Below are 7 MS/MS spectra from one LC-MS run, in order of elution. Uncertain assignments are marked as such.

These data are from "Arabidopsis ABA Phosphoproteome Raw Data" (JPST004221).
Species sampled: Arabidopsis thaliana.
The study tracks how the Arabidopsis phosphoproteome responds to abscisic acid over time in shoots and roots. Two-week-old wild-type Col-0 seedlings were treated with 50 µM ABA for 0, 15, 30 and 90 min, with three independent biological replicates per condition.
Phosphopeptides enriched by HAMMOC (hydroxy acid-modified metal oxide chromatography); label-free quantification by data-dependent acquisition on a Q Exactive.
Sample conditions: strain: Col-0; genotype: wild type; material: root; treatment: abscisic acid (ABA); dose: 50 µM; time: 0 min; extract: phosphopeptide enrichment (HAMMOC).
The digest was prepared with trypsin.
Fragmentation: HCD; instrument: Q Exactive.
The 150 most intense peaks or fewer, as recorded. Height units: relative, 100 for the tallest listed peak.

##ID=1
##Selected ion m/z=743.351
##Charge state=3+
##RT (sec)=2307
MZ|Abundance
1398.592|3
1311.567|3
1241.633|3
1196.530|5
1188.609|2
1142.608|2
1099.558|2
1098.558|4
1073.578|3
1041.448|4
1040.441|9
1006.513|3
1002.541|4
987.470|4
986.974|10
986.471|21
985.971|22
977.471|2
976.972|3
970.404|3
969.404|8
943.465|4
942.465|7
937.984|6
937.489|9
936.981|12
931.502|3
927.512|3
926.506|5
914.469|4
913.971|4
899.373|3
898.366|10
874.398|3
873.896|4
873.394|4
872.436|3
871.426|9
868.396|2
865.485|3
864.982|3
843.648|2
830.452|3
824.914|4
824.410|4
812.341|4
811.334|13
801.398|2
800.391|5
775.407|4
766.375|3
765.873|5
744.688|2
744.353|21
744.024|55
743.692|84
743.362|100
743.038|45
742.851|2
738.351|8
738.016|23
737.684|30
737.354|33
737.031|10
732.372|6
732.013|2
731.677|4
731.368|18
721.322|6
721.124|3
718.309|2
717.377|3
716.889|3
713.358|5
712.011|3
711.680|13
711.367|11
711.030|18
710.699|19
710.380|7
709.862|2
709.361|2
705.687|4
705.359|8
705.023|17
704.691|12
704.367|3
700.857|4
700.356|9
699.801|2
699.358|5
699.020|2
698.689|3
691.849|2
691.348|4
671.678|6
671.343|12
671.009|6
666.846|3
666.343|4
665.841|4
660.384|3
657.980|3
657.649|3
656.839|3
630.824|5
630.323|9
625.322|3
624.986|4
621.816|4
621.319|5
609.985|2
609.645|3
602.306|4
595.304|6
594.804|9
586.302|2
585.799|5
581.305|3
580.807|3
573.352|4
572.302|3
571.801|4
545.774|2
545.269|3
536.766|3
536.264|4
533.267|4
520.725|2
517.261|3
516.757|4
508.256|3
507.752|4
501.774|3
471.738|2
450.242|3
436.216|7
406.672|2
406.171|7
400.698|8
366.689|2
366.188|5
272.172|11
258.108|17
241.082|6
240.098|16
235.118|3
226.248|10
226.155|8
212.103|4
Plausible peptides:
  EQPKPHLSN[Deamidated]GVAAS[Phospho]PTSSSPR [probable]
Molecular formula: C90H147N28O36P | Order not shown by the fragments: E1-Q2, P3-K4, P5-L7, P15-T16, P20-R21
Assigned peaks:
  272.172 y2
  533.267 y5
  731.368 y7
  366.188 y7^2
  898.366 y8
  969.404 y9
  1040.441 y10
  520.725 y10^2
  1196.530 y12
  1311.567 y13
  1398.592 y14
  699.801 y14^2
  873.394 y17^2
  985.971 y19^2
  657.649 y19^3
  258.108 b2
  830.452 b7
  516.757 b9^2
  545.269 b10^2
  1188.609 b11
  594.804 b11^2
  630.323 b12^2
  665.841 b13^2
  713.358 y7-H2O
  800.391 y8-H3PO4
  400.698 y8-H3PO4^2
  871.426 y9-H3PO4
  436.216 y9-H3PO4^2
  942.465 y10-H3PO4
  471.738 y10-H3PO4^2
  1098.558 y12-H3PO4
  824.410 y17-H3PO4^2
  936.981 y19-H3PO4^2
  976.972 y19-H2O^2
  240.098 b2-H2O
  241.082 b2-NH3
  699.358 b6-H2O
  450.242 b8-H2O^2
  507.752 b9-H2O^2
  536.264 b10-H2O^2
  585.799 b11-H2O^2
  1241.633 b12-H2O
  621.319 b12-H2O^2
  656.839 b13-H2O^2
  700.356 b14-H3PO4^2
  226.155 int PK
  235.118 int PH
  573.352 int PKPHL
  660.384 int PKPHLS
  366.689 y7^2 13C
  508.256 b9-H2O^2 13C
  517.261 b9^2 13C
  536.766 b10-H2O^2 13C
  545.774 b10^2 13C
  586.302 b11-H2O^2 13C
  595.304 b11^2 13C
  621.816 b12-H2O^2 13C
  630.824 b12^2 13C
  657.980 y19^3 13C
  666.343 b13^2 13C
  666.846 b13^2 13C2
  700.857 b14-H3PO4^2 13C
  732.372 y7 13C
  801.398 y8-H3PO4 13C
  824.914 y17-H3PO4^2 13C
  872.436 y9-H3PO4 13C
  873.896 y17^2 13C
  874.398 y17^2 13C2
  899.373 y8 13C
  937.489 y19-H3PO4^2 13C
  937.984 y19-H3PO4^2 13C2
  943.465 y10-H3PO4 13C
  970.404 y9 13C
  977.471 y19-H2O^2 13C
  986.471 y19^2 13C
  986.974 y19^2 13C2
  987.470 y19^2 13C3
  1041.448 y10 13C
  1099.558 y12-H3PO4 13C

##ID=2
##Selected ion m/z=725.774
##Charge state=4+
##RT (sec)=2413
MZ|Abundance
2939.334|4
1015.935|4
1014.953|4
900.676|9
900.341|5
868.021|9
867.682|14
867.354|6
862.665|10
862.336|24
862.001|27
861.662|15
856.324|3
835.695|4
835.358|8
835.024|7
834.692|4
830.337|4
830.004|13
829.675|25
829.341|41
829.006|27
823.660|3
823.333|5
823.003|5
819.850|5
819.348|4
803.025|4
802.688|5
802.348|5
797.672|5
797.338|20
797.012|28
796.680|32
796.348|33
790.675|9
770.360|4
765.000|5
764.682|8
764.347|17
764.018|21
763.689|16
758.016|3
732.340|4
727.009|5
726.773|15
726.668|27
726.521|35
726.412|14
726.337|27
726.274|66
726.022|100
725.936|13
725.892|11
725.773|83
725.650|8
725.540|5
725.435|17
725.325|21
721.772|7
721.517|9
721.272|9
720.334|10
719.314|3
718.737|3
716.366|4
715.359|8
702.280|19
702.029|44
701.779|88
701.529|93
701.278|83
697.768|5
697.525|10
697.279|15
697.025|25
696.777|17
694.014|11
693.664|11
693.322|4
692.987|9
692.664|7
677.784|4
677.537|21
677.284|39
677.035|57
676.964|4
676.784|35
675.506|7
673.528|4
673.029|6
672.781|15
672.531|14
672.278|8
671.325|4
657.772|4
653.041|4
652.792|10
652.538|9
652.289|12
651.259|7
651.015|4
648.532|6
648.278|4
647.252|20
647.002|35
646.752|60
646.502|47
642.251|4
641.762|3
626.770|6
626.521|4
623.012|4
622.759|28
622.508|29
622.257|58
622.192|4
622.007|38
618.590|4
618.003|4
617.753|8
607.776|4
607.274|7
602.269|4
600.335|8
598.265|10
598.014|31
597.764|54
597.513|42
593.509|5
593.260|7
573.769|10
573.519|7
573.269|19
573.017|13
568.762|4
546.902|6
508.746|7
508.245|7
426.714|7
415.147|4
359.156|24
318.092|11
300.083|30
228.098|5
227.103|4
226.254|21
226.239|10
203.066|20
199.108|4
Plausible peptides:
  DSDPPRNS[Phospho]TDT[Phospho]DKS[Phospho]EYHDLKPEGG [likely]
  DSDPPRNST[Phospho]DT[Phospho]DKS[Phospho]EYHDLKPEGG [unlikely]
  DSDPPRNS[Phospho]T[Phospho]DTDKS[Phospho]EYHDLKPEGG [unlikely]
Localization is not certain.
Assigned peaks (first sequence):
  359.156 y4
  600.335 y6
  715.359 y7
  426.714 y8^2
  508.245 y9^2
  651.259 y16^3
  861.662 y21^3
  646.502 y21^4
  203.066 b2
  318.092 b3
  415.147 b4
  607.274 y11-H3PO4^2
  671.325 y12-H3PO4^2
  819.348 y14-H3PO4^2
  300.083 b3-H2O
  701.278 p-H3PO4^4
  721.272 p-H2O^4
  721.517 p-NH3^4
  725.773 p^4
  508.746 y9^2 13C
  607.776 y11-H3PO4^2 13C
  646.752 y21^4 13C
  647.002 y21^4 13C2
  647.252 y21^4 13C3
  701.529 p-H3PO4^4 13C
  701.779 p-H3PO4^4 13C2
  702.029 p-H3PO4^4 13C3
  716.366 y7 13C
  721.772 p-NH3^4 13C
  726.022 p^4 13C
  726.274 p^4 13C2
  726.521 p^4 13C3
  819.850 y14-H3PO4^2 13C
  862.001 y21^3 13C
  862.336 y21^3 13C2
  862.665 y21^3 13C3

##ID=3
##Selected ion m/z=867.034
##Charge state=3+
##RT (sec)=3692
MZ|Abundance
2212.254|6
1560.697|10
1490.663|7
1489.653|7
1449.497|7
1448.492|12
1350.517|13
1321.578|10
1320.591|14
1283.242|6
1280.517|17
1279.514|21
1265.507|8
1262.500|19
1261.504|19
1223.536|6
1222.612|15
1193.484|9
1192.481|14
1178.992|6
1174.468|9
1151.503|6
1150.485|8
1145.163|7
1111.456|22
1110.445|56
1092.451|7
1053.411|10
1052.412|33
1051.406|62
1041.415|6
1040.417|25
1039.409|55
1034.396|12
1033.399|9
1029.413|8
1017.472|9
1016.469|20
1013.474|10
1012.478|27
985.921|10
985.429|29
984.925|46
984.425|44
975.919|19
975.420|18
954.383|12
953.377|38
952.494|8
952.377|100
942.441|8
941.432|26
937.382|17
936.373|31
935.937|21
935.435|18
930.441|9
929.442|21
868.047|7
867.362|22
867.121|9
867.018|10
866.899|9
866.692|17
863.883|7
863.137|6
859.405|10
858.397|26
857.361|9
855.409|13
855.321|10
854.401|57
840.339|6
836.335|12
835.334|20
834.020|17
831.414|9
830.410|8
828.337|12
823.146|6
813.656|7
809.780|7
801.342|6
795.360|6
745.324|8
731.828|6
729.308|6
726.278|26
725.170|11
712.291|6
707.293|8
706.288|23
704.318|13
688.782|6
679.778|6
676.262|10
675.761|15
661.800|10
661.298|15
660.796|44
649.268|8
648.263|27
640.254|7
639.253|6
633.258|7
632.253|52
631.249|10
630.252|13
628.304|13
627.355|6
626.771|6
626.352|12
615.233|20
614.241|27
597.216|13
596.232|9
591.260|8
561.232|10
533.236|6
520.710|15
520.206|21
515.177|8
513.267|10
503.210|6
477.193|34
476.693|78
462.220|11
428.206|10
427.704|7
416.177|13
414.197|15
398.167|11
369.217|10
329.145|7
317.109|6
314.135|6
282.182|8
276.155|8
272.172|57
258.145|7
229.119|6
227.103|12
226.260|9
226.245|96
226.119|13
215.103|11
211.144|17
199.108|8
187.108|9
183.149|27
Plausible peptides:
  VDNSSEPQN[Deamidated]GYSPIASPESAES[Phospho]PR [probable]
Molecular formula: C104H160N29O47P | Order not shown by the fragments: V1-D2, N9-G10, A20-S22, P23-R24
Assigned peaks:
  272.172 y2
  639.253 y5
  726.278 y6
  855.321 y7
  952.377 y8
  476.693 y8^2
  1039.409 y9
  520.206 y9^2
  1110.445 y10
  1223.536 y11
  1320.591 y12
  660.796 y12^2
  704.318 y13^2
  984.425 y18^2
  1092.451 y20^2
  215.103 b2
  329.145 b3
  416.177 b4
  503.210 b5
  632.253 b6
  729.308 b7
  857.361 b8
  1029.413 b10
  1192.481 b11
  1279.514 b12
  1489.653 b14
  1560.697 b15
  628.304 y6-H3PO4
  854.401 y8-H3PO4
  427.704 y8-H3PO4^2
  941.432 y9-H3PO4
  1012.478 y10-H3PO4
  1222.612 y12-H3PO4
  935.435 y18-H3PO4^2
  975.420 y18-H2O^2
  398.167 b4-H2O
  614.241 b6-H2O
  615.233 b6-NH3
  840.339 b8-NH3
  1174.468 b11-H2O
  1261.504 b12-H2O
  187.108 a2
  183.149 int PI-CO
  199.108 int EP-CO
  211.144 int PI
  226.119 int PQ
  227.103 int EP
  282.182 int PIA
  314.135 int SEP
  317.109 int DNS
  561.232 int PQN[Deamidated]GY
  648.263 int PQN[Deamidated]GYS
  477.193 y8^2 13C
  520.710 y9^2 13C
  633.258 b6 13C
  649.268 int PQN[Deamidated]GYS 13C
  661.298 y12^2 13C
  661.800 y12^2 13C2
  855.409 y8-H3PO4 13C
  935.937 y18-H3PO4^2 13C
  942.441 y9-H3PO4 13C
  953.377 y8 13C
  954.383 y8 13C2
  975.919 y18-H2O^2 13C
  984.925 y18^2 13C
  985.429 y18^2 13C2
  1013.474 y10-H3PO4 13C
  1040.417 y9 13C
  1041.415 y9 13C2
  1111.456 y10 13C
  1193.484 b11 13C
  1262.500 b12-H2O 13C
  1280.517 b12 13C
  1490.663 b14 13C

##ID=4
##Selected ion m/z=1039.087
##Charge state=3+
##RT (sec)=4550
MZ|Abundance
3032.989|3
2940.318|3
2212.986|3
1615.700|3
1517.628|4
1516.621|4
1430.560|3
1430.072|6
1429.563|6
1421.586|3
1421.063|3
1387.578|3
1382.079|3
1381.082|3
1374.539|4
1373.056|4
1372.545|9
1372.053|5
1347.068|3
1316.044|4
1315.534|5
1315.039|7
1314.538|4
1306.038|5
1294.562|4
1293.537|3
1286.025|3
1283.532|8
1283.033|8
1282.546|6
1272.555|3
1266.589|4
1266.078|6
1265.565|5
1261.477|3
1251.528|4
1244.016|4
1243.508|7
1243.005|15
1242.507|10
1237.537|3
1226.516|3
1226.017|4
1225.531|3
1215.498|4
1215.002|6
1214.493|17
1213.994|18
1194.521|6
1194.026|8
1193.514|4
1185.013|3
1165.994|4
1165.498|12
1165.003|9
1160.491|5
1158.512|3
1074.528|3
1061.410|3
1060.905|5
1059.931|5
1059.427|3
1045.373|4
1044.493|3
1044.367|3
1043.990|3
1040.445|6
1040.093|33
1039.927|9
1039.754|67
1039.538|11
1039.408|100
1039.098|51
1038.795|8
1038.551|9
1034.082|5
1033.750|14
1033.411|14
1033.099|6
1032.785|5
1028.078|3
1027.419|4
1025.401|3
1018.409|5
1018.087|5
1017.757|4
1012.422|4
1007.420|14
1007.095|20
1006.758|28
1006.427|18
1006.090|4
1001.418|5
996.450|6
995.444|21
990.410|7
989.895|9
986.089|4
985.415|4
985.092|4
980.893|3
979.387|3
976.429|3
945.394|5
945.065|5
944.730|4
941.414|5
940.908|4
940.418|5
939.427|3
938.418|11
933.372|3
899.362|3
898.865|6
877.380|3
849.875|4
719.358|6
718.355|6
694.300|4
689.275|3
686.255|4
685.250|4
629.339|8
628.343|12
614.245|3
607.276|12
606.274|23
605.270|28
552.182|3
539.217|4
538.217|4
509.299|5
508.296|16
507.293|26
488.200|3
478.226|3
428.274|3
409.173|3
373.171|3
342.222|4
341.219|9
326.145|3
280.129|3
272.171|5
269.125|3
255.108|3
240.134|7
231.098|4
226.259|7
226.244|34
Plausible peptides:
  GTVDDGSGPPDS[Phospho]PTHVEDNYGPFSETSDR [probable]
  GTVDDGSGPPDSPT[Phospho]HVEDNYGPFSETSDR [unlikely]
Localization is not certain.
Molecular formula: C126H184N35O56P | Order not shown by the fragments: G1-V3, P9-D11, S12-H15, P22-F23, S24-E25, T26-R29
Assigned peaks (first sequence):
  478.226 y4
  694.300 y6
  938.418 y8
  995.444 y9
  1158.512 y10
  1272.555 y11
  1387.578 y12
  1516.621 y13
  1615.700 y14
  1059.427 y18^2
  1213.994 y21^2
  1242.507 y22^2
  1286.025 y23^2
  1314.538 y24^2
  1372.053 y25^2
  1429.563 y26^2
  373.171 b4
  488.200 b5
  689.275 b8
  979.387 b19^2
  1060.905 b20^2
  1165.003 y21-H3PO4^2
  1193.514 y22-H3PO4^2
  1306.038 y24-NH3^2
  1421.063 y26-NH3^2
  240.134 b3-H2O
  614.245 b7-H2O
  1006.427 p-H3PO4^3
  1033.099 p-H2O^3
  1033.411 p-NH3^3
  939.427 y8 13C
  996.450 y9 13C
  1006.758 p-H3PO4^3 13C
  1007.095 p-H3PO4^3 13C2
  1033.750 p-NH3^3 13C
  1034.082 p-NH3^3 13C2
  1059.931 y18^2 13C
  1061.410 b20^2 13C
  1165.498 y21-H3PO4^2 13C
  1165.994 y21-H3PO4^2 13C2
  1194.026 y22-H3PO4^2 13C
  1194.521 y22-H3PO4^2 13C2
  1214.493 y21^2 13C
  1215.002 y21^2 13C2
  1215.498 y21^2 13C3
  1243.005 y22^2 13C
  1243.508 y22^2 13C2
  1244.016 y22^2 13C3
  1315.039 y24^2 13C
  1315.534 y24^2 13C2
  1316.044 y24^2 13C3
  1372.545 y25^2 13C
  1373.056 y25^2 13C2
  1430.072 y26^2 13C
  1517.628 y13 13C

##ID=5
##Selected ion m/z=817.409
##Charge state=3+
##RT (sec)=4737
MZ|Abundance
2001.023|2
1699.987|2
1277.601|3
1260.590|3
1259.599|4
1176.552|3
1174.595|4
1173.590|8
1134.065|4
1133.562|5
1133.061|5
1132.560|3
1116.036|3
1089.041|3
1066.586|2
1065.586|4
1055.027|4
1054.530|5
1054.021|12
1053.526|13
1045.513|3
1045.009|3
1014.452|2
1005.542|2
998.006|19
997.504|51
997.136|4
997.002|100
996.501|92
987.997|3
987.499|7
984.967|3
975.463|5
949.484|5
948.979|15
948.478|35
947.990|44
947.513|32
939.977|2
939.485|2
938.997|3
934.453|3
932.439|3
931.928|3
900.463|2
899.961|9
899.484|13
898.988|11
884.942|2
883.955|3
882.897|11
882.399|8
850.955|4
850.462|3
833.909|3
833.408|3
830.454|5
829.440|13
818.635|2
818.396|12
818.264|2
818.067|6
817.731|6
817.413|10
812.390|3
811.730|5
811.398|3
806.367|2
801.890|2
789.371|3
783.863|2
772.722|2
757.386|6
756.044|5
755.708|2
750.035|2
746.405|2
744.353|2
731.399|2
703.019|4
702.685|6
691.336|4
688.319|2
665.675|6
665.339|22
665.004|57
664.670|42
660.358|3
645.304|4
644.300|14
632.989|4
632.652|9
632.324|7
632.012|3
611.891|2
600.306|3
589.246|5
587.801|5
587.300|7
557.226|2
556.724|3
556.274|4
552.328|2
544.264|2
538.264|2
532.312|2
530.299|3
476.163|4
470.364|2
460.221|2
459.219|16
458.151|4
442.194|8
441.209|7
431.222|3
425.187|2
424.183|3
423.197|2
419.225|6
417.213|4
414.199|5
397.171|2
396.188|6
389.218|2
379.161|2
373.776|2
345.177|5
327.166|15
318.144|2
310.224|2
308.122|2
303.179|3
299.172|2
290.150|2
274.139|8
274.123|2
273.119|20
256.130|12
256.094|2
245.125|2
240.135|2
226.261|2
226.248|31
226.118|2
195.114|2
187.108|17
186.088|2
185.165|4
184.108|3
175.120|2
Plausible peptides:
  SVSANPPPVVQQHLS[Phospho]PEALSGQK [probable]
Molecular formula: C103H169N30O37P | Order not shown by the fragments: S1-V2, P7-S15, P16-A18, S20-K23
Assigned peaks:
  419.225 y4
  532.312 y5
  829.440 y8
  947.990 y17^2
  996.501 y18^2
  1053.526 y19^2
  1089.041 y20^2
  1132.560 y21^2
  187.108 b2
  274.139 b3
  345.177 b4
  459.219 b5
  556.274 b6
  811.398 b15^2
  850.462 y16-H3PO4^2
  898.988 y17-H3PO4^2
  947.513 y18-H3PO4^2
  987.499 y18-H2O^2
  1045.009 y19-NH3^2
  1173.590 y22-NH3^2
  256.130 b3-H2O
  327.166 b4-H2O
  441.209 b5-H2O
  442.194 b5-NH3
  538.264 b6-H2O
  431.222 a5
  811.730 p-NH3^3
  817.413 p^3
  186.088 int AN
  195.114 int PP
  273.119 int SAN
  274.123 int SAN 13C
  460.221 b5 13C
  899.484 y17-H3PO4^2 13C
  987.997 y18-H2O^2 13C
  997.002 y18^2 13C
  997.504 y18^2 13C2
  998.006 y18^2 13C3
  1045.513 y19-NH3^2 13C
  1054.021 y19^2 13C
  1054.530 y19^2 13C2
  1055.027 y19^2 13C3
  1133.061 y21^2 13C
  1133.562 y21^2 13C2
  1134.065 y21^2 13C3

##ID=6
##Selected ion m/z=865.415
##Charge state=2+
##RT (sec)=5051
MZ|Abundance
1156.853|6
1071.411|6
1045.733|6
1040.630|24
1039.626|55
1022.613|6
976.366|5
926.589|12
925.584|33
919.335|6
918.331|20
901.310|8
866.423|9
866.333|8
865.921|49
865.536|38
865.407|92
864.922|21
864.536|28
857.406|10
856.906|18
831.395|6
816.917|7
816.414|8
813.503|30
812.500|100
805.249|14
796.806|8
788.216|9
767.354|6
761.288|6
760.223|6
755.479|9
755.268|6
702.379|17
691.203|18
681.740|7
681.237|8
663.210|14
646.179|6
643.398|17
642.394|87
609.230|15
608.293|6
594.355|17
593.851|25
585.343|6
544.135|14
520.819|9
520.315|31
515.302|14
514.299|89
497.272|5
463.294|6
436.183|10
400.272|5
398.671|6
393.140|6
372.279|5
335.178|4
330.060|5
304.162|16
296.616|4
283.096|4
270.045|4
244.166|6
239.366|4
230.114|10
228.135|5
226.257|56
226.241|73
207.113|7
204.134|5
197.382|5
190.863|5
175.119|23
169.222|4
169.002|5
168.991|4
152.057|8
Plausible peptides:
  YDNC[Trioxidation]FNLGIKPIER [likely]
Assigned peaks:
  175.119 y1
  304.162 y2
  514.299 y4
  642.394 y5
  755.479 y6
  812.500 y7
  925.584 y8
  463.294 y8^2
  1039.626 y9
  520.315 y9^2
  593.851 y10^2
  393.140 b3
  544.135 b4
  691.203 b5
  805.249 b6
  918.331 b7
  497.272 y4-NH3
  585.343 y10-NH3^2
  788.216 b6-NH3
  901.310 b7-NH3
  1071.411 b9-NH3
  663.210 a5
  856.906 p-NH3^2
  228.135 int NL
  515.302 y4 13C
  520.819 y9^2 13C
  594.355 y10^2 13C
  643.398 y5 13C
  813.503 y7 13C
  857.406 p-NH3^2 13C
  919.335 b7 13C
  926.589 y8 13C
  1040.630 y9 13C

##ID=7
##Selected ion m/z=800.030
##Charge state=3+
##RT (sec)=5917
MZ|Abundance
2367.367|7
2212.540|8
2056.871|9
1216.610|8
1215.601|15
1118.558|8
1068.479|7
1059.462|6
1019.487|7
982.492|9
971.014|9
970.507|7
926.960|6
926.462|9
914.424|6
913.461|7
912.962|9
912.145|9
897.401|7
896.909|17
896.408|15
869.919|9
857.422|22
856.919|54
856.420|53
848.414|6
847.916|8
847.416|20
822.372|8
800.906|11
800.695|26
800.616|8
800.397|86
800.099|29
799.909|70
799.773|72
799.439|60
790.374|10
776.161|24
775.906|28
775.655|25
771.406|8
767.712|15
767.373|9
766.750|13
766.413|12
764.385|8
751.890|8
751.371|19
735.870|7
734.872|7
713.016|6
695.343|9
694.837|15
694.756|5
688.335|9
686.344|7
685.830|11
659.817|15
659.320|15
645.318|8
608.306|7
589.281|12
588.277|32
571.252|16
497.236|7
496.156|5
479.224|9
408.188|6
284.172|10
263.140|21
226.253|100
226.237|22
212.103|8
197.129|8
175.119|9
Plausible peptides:
  AS[Phospho]NYGLPSGPSAPVDAFSSIDHK as its M+1 isotope [probable]
Molecular formula: C102H154N27O38P | Order not shown by the fragments: A1-G5, P7-S8, P10-A12, D15-F17, S18-D21, H22-K23
Assigned peaks:
  284.172 y2
  686.344 y6
  1019.487 y9
  1118.558 y10
  1215.601 y11
  608.306 y11^2
  735.870 y14^2
  764.385 y15^2
  856.420 y17^2
  912.962 y18^2
  847.416 y17-H2O^2
  588.277 b6-H3PO4
  497.236 int PSGPSA
  589.281 b6-H3PO4 13C
  847.916 y17-H2O^2 13C
  848.414 y17-H2O^2 13C2
  856.919 y17^2 13C
  857.422 y17^2 13C2
  913.461 y18^2 13C
  1216.610 y11 13C